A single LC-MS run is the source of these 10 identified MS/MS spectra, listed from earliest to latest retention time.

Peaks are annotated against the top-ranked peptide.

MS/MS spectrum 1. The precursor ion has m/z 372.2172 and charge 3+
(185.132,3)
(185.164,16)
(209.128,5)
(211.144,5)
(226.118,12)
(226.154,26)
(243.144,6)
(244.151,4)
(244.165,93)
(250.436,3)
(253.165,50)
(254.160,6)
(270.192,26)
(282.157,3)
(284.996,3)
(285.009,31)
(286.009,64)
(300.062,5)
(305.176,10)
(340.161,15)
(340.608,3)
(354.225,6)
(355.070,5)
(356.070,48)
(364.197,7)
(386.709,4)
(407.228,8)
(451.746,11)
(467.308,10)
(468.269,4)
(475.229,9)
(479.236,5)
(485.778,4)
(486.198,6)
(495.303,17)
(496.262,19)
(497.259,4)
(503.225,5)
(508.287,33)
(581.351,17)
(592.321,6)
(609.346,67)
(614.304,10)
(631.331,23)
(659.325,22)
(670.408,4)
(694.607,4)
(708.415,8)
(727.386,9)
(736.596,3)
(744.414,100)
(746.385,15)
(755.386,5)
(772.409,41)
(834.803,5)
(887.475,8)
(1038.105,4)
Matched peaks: [(244.17, "y(2)"), (407.23, "y(3)"), (746.39, "y(6)"), (451.75, "y(7)²⁺"), (508.29, "y(8)²⁺"), (185.13, "b(3)²⁺"), (708.42, "b(6)"), (226.15, "y(2)-H2O"), (185.16, "a(2)")]
Best candidate: VLRPQNYPK
Match probability: 99%
Calculated monoisotopic mass: 1113.6295 Da
Protein's organism: Chlorobaculum tepidum
Precursor neutral mass: 1113.630 Da

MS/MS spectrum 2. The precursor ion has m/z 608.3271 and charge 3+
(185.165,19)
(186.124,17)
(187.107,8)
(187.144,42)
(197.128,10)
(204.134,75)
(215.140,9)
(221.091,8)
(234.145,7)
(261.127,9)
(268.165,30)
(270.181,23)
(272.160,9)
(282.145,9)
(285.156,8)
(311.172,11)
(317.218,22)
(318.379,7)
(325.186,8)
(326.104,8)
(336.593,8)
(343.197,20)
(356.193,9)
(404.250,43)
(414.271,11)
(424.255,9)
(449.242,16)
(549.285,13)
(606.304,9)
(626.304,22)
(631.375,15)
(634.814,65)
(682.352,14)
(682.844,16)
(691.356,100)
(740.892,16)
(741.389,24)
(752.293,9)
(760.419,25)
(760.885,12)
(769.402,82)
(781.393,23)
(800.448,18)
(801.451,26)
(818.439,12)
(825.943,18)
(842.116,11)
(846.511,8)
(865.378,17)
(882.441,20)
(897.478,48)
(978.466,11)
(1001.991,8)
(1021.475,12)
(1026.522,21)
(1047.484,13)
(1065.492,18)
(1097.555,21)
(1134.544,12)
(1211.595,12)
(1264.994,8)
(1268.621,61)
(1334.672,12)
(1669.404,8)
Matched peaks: [(204.13, "y(2)"), (317.22, "y(3)"), (404.25, "y(4)"), (631.38, "y(6)"), (760.42, "y(7)"), (897.48, "y(8)"), (449.24, "y(8)²⁺"), (1026.52, "y(9)"), (1097.56, "y(10)"), (549.29, "y(10)²⁺"), (1211.60, "y(11)"), (606.30, "y(11)²⁺"), (1268.62, "y(12)"), (634.81, "y(12)²⁺"), (691.36, "y(13)²⁺"), (740.89, "y(14)²⁺"), (769.40, "y(15)²⁺"), (825.94, "y(16)²⁺"), (343.20, "b(4)"), (186.12, "y(2)-H2O"), (187.11, "y(2)-NH3"), (626.30, "y(12)-NH3²⁺"), (682.35, "y(13)-H2O²⁺"), (682.84, "y(13)-NH3²⁺"), (760.89, "y(15)-NH3²⁺"), (268.17, "b(3)-H2O"), (325.19, "b(4)-H2O"), (424.26, "b(5)-H2O"), (187.14, "int TI-CO"), (197.13, "int TI-H2O"), (215.14, "int TI"), (270.18, "int IGV"), (272.16, "int TIG"), (285.16, "int IGN"), (356.19, "int IGNA"), (741.39, "y(14)²⁺ iso1")]
Best candidate: ATIGVIGNAEHENISLGK
Match probability: 99%
Calculated monoisotopic mass: 1821.9585 Da
Protein's organism: Chlorobaculum tepidum
Precursor neutral mass: 1821.959 Da

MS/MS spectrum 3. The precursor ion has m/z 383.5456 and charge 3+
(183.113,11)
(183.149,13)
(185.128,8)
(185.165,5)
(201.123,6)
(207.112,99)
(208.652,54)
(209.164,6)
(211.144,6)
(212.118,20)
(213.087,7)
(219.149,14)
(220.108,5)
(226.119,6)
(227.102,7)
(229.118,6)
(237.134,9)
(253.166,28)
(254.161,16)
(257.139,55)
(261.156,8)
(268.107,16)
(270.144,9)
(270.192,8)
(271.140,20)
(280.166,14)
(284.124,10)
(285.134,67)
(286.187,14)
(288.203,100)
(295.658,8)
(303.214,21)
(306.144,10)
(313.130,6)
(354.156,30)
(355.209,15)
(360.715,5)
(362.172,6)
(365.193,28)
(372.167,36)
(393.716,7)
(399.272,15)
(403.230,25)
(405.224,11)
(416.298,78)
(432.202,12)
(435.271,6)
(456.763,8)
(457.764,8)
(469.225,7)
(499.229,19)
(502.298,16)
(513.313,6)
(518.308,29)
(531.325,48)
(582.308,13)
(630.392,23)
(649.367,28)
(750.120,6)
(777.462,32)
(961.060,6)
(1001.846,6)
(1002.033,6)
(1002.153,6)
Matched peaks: [(303.21, "y(2)"), (416.30, "y(3)"), (208.65, "y(3)²⁺"), (531.33, "y(4)"), (630.39, "y(5)"), (777.46, "y(6)"), (457.76, "y(7)²⁺"), (372.17, "b(3)"), (286.19, "y(2)-NH3"), (399.27, "y(3)-NH3"), (513.31, "y(4)-H2O"), (354.16, "b(3)-H2O"), (207.11, "a(2)"), (362.17, "int FVD"), (432.20, "int FHF"), (499.23, "int HFVD")]
Best candidate: SFHFVDLRK
Match probability: 99%
Calculated monoisotopic mass: 1147.6138 Da
Protein's organism: Chlorobaculum tepidum
Precursor neutral mass: 1147.615 Da

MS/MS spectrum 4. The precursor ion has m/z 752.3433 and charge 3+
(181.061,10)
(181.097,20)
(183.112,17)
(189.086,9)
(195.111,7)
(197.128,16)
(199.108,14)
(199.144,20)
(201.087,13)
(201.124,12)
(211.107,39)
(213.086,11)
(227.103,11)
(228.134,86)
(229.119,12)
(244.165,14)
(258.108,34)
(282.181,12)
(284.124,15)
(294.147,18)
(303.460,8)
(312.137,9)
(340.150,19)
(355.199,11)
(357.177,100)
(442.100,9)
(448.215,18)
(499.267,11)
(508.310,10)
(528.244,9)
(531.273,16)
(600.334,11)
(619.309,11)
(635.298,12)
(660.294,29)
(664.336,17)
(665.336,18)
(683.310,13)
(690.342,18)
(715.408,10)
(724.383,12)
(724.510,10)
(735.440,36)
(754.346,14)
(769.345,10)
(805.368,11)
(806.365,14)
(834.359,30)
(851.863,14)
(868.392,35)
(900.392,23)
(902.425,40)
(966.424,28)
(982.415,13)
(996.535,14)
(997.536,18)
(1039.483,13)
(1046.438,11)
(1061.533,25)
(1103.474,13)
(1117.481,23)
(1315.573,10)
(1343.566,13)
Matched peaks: [(294.15, "y(2)"), (683.31, "y(5)"), (754.35, "y(6)"), (966.42, "y(8)"), (1103.47, "y(9)"), (851.86, "y(14)²⁺"), (900.39, "y(15)²⁺"), (228.13, "b(2)"), (357.18, "b(3)"), (619.31, "y(5)-CH4SO"), (690.34, "y(6)-CH4SO"), (805.37, "y(7)-CH4SO"), (902.43, "y(8)-CH4SO"), (1039.48, "y(9)-CH4SO"), (868.39, "y(15)-CH4SO²⁺"), (211.11, "b(2)-NH3"), (340.15, "b(3)-NH3"), (1046.44, "b(18)-NH3²⁺"), (284.12, "int PDA")]
Best candidate: VQEVPTMGFYHPDAPEYM[Oxidation]K
Match probability: 99%
Calculated monoisotopic mass: 2254.0075 Da
Protein's organism: Chlorobaculum tepidum
Precursor neutral mass: 2254.008 Da

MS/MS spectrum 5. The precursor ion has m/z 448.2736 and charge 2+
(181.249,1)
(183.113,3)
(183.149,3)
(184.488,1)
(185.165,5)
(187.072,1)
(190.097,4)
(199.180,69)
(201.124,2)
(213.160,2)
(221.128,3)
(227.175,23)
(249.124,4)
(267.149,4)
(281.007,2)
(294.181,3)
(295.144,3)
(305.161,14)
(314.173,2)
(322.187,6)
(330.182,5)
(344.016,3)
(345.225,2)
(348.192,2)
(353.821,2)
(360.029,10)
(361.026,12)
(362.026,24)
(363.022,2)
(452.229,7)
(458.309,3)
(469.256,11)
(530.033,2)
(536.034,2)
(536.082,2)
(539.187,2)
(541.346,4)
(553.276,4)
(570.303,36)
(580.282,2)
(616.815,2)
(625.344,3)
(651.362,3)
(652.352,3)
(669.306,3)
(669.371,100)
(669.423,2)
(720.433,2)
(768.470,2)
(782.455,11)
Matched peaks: [(322.19, "y(2)"), (469.26, "y(3)"), (570.30, "y(4)"), (669.37, "y(5)"), (782.46, "y(6)"), (227.18, "b(2)"), (305.16, "y(2)-NH3"), (452.23, "y(3)-NH3"), (553.28, "y(4)-NH3"), (651.36, "y(5)-H2O"), (199.18, "a(2)"), (183.11, "int VT-H2O"), (185.17, "int IV-CO"), (201.12, "int VT"), (213.16, "int IV"), (221.13, "int TF-CO"), (249.12, "int TF"), (267.15, "int FF-CO"), (295.14, "int FF"), (330.18, "int VTF-H2O"), (348.19, "int VTF")]
Best candidate: LIVTFFR
Match probability: 99%
Calculated monoisotopic mass: 894.5327 Da
Protein's organism: Chlorobaculum tepidum
Precursor neutral mass: 894.533 Da

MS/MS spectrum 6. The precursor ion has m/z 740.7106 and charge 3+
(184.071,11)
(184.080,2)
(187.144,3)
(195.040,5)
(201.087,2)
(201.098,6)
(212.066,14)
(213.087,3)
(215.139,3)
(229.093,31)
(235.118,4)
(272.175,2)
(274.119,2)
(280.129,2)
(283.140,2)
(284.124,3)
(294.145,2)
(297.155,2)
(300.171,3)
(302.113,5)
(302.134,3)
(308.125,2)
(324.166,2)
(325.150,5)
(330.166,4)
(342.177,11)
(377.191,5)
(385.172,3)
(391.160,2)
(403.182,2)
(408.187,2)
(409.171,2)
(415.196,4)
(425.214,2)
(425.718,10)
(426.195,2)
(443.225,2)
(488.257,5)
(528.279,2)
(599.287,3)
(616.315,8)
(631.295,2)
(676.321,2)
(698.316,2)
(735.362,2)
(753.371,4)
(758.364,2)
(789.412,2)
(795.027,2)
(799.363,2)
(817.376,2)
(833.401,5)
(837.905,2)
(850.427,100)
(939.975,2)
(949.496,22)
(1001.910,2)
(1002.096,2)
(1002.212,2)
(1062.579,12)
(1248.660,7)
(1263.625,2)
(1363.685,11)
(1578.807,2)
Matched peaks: [(488.26, "y(4)"), (616.32, "y(5)"), (753.37, "y(6)"), (377.19, "y(6)²⁺"), (850.43, "y(7)"), (425.72, "y(7)²⁺"), (949.50, "y(8)"), (1062.58, "y(9)"), (1248.66, "y(10)"), (1363.69, "y(11)"), (789.41, "y(13)²⁺"), (939.98, "y(16)²⁺"), (229.09, "b(2)"), (342.18, "b(3)"), (443.23, "b(4)"), (599.29, "y(5)-NH3"), (833.40, "y(7)-NH3"), (212.07, "b(2)-NH3"), (324.17, "b(3)-H2O"), (325.15, "b(3)-NH3"), (425.21, "b(4)-H2O"), (426.20, "b(4)-NH3"), (201.10, "a(2)"), (187.14, "int LT-CO"), (201.09, "int AE"), (215.14, "int LT"), (235.12, "int PH"), (272.18, "int WL-CO"), (274.12, "int DW-CO"), (284.12, "int TAE-H2O"), (300.17, "int WL"), (302.11, "int DW"), (302.13, "int TAE"), (330.17, "int TID"), (403.18, "int TAET"), (415.20, "int IDW"), (528.28, "int IDWL")]
Best candidate: NNLTAETIDWLVPHQANQR
Match probability: 99%
Calculated monoisotopic mass: 2219.1083 Da
Protein's organism: Chlorobaculum tepidum
Precursor neutral mass: 2219.110 Da

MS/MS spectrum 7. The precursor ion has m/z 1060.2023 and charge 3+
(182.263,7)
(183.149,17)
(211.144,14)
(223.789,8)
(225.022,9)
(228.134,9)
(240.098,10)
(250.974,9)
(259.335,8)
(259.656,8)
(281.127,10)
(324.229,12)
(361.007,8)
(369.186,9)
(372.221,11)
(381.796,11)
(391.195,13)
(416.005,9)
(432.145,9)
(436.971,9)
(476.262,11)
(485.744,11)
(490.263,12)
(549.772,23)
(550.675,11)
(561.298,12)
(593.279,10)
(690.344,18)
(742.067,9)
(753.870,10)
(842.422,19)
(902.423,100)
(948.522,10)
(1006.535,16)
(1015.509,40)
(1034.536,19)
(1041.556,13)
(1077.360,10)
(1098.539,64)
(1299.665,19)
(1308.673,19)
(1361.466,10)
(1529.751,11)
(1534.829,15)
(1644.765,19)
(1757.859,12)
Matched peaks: [(391.20, "y(3)"), (490.26, "y(4)"), (561.30, "y(5)"), (690.34, "y(6)"), (902.42, "y(8)"), (1015.51, "y(9)"), (1299.67, "y(12)"), (1529.75, "y(14)"), (1644.77, "y(15)"), (1757.86, "y(16)"), (842.42, "b(8)"), (485.74, "b(10)²⁺"), (1098.54, "b(11)"), (549.77, "b(11)²⁺"), (1308.67, "b(13)"), (1034.54, "b(11)-CH4SO"), (183.15, "int PL-CO"), (211.14, "int PL"), (228.13, "int NL"), (324.23, "int PLI")]
Best candidate: RPAALM[Oxidation]ADAGQPLIIDTEGNLLPDEAVSER
Match probability: 90%
Calculated monoisotopic mass: 3177.5976 Da
Protein's organism: Chlorobaculum tepidum
Precursor neutral mass: 3177.585 Da

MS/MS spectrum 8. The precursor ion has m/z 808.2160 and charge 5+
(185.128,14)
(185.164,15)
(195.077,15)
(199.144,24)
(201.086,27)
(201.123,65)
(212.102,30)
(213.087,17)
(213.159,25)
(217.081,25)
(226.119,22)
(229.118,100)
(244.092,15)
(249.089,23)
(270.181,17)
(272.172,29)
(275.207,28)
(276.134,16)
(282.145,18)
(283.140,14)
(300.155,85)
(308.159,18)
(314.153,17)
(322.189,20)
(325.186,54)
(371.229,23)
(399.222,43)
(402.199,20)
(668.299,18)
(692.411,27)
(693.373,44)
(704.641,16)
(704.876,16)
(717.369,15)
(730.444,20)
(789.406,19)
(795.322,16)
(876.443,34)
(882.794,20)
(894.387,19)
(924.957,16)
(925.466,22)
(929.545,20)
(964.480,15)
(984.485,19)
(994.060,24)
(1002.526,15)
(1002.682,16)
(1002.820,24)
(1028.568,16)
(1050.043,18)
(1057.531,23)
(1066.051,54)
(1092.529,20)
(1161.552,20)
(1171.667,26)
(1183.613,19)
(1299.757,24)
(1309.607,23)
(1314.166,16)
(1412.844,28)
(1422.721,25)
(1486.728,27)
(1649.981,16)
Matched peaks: [(275.21, "y(2)"), (730.44, "y(6)"), (1171.67, "y(10)"), (1299.76, "y(11)"), (1412.84, "y(12)"), (929.55, "y(16)²⁺"), (994.06, "y(17)²⁺"), (882.79, "y(24)³⁺"), (229.12, "b(2)"), (300.16, "b(3)"), (399.22, "b(4)"), (282.15, "b(3)-H2O"), (201.12, "a(2)"), (371.23, "a(4)"), (226.12, "int PAG"), (270.18, "int AVV")]
Best candidate: VEAVVVSTQHDPEPAGM[Oxidation]SEAEFQAVIKNDVIENVIKK
Match probability: 90%
Calculated monoisotopic mass: 4036.0463 Da
Protein's organism: Chlorobaculum tepidum
Precursor neutral mass: 4036.044 Da

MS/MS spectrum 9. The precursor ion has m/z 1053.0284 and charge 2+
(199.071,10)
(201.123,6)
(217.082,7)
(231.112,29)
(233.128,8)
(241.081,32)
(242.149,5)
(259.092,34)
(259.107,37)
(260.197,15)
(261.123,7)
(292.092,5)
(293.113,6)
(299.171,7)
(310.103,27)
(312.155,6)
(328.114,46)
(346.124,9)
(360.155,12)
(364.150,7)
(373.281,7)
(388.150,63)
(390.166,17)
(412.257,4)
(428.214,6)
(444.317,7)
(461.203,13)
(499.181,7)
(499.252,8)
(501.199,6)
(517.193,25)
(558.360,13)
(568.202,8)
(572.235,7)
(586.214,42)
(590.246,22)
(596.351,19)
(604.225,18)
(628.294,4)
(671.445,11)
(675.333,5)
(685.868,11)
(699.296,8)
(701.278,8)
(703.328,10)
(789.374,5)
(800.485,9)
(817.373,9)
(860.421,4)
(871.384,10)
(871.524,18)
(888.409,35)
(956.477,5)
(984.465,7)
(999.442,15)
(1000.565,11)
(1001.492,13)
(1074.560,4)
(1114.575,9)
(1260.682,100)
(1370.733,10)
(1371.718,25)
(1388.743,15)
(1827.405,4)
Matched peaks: [(260.20, "y(2)"), (373.28, "y(3)"), (444.32, "y(4)"), (558.36, "y(5)"), (671.45, "y(6)"), (800.49, "y(7)"), (871.52, "y(8)"), (1000.57, "y(9)"), (1260.68, "y(11)"), (1388.74, "y(12)"), (259.11, "b(2)"), (388.15, "b(3)"), (517.19, "b(4)"), (604.23, "b(5)"), (1370.73, "y(12)-H2O"), (1371.72, "y(12)-NH3"), (685.87, "y(12)-H2O²⁺"), (499.18, "b(4)-H2O"), (586.21, "b(5)-H2O"), (699.30, "b(6)-H2O"), (231.11, "a(2)"), (360.16, "a(3)"), (199.07, "int ES-H2O"), (201.12, "int SI"), (217.08, "int ES"), (233.13, "int PY-CO"), (241.08, "int EE-H2O"), (242.15, "int IQ"), (259.09, "int EE"), (261.12, "int PY"), (293.11, "int YE"), (299.17, "int LNA"), (328.11, "int EES-H2O"), (346.12, "int EES"), (364.15, "int YEA"), (390.17, "int PYE"), (412.26, "int LNAI"), (428.21, "int AELN"), (461.20, "int PYEA"), (590.25, "int PYEAE"), (703.33, "int PYEAEL")]
Best candidate: [Gln->pyro-Glu]-QFEESIQPYEAELNAIIK
Match probability: 99%
Calculated monoisotopic mass: 2104.0365 Da
Protein's organism: Chlorobaculum tepidum
Precursor neutral mass: 2104.042 Da

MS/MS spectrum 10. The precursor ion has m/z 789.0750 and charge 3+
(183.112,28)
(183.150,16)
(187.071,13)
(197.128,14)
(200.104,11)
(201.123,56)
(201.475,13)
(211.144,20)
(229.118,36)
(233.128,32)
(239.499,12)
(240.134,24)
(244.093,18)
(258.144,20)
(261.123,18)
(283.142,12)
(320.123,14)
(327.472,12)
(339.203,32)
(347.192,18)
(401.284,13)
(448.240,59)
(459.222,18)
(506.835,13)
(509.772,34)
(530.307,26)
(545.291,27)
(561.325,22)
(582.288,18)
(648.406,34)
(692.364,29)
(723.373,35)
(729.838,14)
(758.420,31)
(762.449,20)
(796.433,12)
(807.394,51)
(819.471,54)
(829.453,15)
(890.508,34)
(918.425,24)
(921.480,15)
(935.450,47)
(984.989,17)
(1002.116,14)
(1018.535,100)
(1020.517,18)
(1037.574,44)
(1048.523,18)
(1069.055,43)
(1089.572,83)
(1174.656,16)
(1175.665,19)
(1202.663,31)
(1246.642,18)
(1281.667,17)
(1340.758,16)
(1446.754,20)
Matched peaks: [(347.19, "y(3)"), (448.24, "y(4)"), (561.33, "y(5)"), (692.36, "y(6)"), (807.39, "y(7)"), (935.45, "y(8)"), (1048.52, "y(9)"), (1020.52, "y(17)²⁺"), (1069.06, "y(18)²⁺"), (229.12, "b(2)"), (758.42, "b(6)"), (1246.64, "b(10)"), (258.14, "y(2)-H2O"), (918.43, "y(8)-NH3"), (459.22, "y(8)-H2O²⁺"), (201.12, "a(2)"), (530.31, "int PYLR")]
Best candidate: IDPYLRPLYDALQDMLTAEK
Match probability: 85%
Lower-ranked matches: IDPYLRPYLDALQDMLTAEK, probability 10%
The order of two neighbouring residues is in doubt.
Calculated monoisotopic mass: 2364.2035 Da
Protein's organism: Chlorobaculum tepidum
Precursor neutral mass: 2364.203 Da

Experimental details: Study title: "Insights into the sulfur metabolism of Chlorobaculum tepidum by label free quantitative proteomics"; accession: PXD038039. Taxonomy: Chlorobaculum tepidum TLS. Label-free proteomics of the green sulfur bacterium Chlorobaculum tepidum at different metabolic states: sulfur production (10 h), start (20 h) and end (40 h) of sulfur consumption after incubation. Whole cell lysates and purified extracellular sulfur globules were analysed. Recorded for this sample: material: whole cell lysate; time: 20 hours post incubation. Digestion protease: trypsin. Fragmentation mode: HCD.